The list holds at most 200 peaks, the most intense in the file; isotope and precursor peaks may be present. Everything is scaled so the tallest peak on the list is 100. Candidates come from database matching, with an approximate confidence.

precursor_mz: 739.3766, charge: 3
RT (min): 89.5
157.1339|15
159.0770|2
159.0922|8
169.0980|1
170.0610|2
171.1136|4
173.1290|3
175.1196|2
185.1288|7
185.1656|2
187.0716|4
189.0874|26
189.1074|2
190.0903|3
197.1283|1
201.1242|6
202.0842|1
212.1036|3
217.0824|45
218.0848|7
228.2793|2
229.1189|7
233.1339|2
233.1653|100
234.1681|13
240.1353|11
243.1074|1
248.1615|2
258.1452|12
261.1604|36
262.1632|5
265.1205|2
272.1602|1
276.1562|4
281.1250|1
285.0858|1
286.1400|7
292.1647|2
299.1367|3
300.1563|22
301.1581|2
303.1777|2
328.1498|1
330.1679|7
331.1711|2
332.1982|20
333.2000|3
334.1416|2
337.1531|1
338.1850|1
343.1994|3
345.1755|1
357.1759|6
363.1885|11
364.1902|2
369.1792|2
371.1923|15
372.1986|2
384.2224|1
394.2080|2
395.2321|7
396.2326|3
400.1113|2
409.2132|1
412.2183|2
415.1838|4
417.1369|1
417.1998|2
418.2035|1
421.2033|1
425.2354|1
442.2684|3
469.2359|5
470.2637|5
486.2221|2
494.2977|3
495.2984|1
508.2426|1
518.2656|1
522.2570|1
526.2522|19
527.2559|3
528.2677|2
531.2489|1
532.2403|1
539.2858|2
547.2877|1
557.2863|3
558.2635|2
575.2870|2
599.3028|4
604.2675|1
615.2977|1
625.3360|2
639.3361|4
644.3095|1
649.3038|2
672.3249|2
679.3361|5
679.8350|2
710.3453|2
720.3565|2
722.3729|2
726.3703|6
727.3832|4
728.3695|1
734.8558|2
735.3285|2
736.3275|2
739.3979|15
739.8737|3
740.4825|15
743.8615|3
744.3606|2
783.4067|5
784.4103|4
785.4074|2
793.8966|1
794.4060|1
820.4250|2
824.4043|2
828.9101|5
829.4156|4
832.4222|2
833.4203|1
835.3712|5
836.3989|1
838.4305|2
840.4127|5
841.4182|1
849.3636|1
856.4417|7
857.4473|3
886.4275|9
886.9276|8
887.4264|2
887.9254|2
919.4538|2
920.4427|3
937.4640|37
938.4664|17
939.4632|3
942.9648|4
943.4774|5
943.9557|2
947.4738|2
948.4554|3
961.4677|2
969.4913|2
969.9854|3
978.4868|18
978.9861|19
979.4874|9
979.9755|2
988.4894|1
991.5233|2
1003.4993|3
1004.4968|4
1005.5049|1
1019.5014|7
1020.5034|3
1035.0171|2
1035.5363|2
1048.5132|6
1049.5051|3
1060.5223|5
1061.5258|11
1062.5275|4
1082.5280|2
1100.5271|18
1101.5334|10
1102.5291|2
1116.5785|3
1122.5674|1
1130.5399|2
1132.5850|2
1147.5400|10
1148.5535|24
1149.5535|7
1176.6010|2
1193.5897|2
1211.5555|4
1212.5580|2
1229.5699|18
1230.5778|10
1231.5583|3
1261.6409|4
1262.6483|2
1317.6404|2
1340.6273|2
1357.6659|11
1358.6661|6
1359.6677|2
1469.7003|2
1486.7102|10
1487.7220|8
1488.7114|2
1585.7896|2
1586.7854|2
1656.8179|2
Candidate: FIAIDAVEKEYPNSIYSEK
Estimated probability: 99%
Calculated monoisotopic mass: 2215.1049 Da; Precursor mass error: +1.4 ppm; Explained intensity: 66%; Backbone bonds with an ion: 16 of 18; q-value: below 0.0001; From protein: CHK kinase-like domain-containing protein (101744771, A0A8R2DNN7); Residues: 225-243; Organism: Bombyx mori
Labelled peaks:
157.1339  internal IA-CO
159.0770  internal DA-CO
171.1136  internal AV
173.1290  internal SI-CO
185.1288  internal IA
187.0716  internal DA
189.0874  internal SE-CO
190.0903  internal SE-CO M+1
201.1242  internal SI
202.0842  internal NS
212.1036  internal PN
217.0824  internal SE
218.0848  internal SE M+1
229.1189  internal ID
233.1653  a2
234.1681  a2 M+1
258.1452  y2-H2O
261.1604  b2
262.1632  b2 M+1
276.1562  y2
281.1250  internal PNS-H2O
286.1400  internal DAV
299.1367  internal PNS
300.1563  internal AID
301.1581  internal AID M+1
332.1982  b3
333.2000  b3 M+1
345.1755  y3-H2O
363.1885  y3
364.1902  internal SIY
371.1923  internal AIDA
372.1986  internal AIDA M+1
412.2183  internal PNSI
415.1838  internal DAVE
469.2359  y8^2
508.2426  y4-H2O
518.2656  internal KEYP
526.2522  y4
527.2559  y4 M+1
575.2870  internal PNSIY
639.3361  y5
679.3361  y11^2
679.8350  y11^2 M+1
726.3703  y6
734.8558  y12-H2O^2
743.8615  y12^2
744.3606  y12^2 M+1
828.9101  y14^2
829.4156  y14^2 M+1
840.4127  y7
841.4182  y7 M+1
886.4275  y15^2
886.9276  y15^2 M+1
887.4264  y15^2 M+2
887.9254  y15^2 M+3
919.4538  y8-H2O
920.4427  y8-NH3
937.4640  y8
938.4664  y8 M+1
939.4632  y8 M+2
942.9648  y16^2
978.4868  y17^2
978.9861  y17^2 M+1
979.4874  y17^2 M+2
1082.5280  y9-H2O
1100.5271  y9
1101.5334  y9 M+1
1102.5291  y9 M+2
1211.5555  y10-H2O
1212.5580  y10-H2O M+1
1229.5699  y10
1230.5778  y10 M+1
1261.6409  b11-H2O
1262.6483  b11-H2O M+1
1357.6659  y11
1358.6661  y11 M+1
1359.6677  y11 M+2
1486.7102  y12
1487.7220  y12 M+1
1585.7896  y13
1586.7854  y13 M+1
1656.8179  y14

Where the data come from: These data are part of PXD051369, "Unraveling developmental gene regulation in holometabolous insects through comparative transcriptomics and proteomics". The biological material was derived from Bombyx mori. Experimental condition: material: whole animal; time: pupa, day 3 post-pupation; stage: pupa. The sample was digested using trypsin. The mass spectrometer used was Orbitrap Exploris 480, with HCD as the fragmentation method.